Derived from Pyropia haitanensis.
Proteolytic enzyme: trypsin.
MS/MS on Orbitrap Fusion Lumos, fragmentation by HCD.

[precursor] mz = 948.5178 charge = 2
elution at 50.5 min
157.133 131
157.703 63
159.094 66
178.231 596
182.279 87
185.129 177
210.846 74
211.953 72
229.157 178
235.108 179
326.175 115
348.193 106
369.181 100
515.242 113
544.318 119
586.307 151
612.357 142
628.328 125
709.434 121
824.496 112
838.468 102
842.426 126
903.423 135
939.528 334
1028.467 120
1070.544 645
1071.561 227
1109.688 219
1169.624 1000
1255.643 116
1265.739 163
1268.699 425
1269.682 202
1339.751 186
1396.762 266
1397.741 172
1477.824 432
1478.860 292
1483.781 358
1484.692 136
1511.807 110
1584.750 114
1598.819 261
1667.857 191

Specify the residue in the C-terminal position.
L/I, that is, leucine or isoleucine.

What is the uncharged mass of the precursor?
Result 1895.021 Da; calc: (m/z − 1.00728) × 2.

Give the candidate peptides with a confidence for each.
ALLDSGAVVMTERPVQPL (confidence 0.99)

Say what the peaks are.
y10 (1169.62); y11 (1268.70); y14 (1483.78); y8 (939.53); y13 (1396.76); y15 (1598.82); b16 (1667.86); y12 (1339.75); y2 (229.16); b2 (185.13); a2 (157.13); b7 (628.33); y6 (709.43); y7 (838.47)

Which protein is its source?
carbonic anhydrase (A0A075WWF4), residues 248 to 265.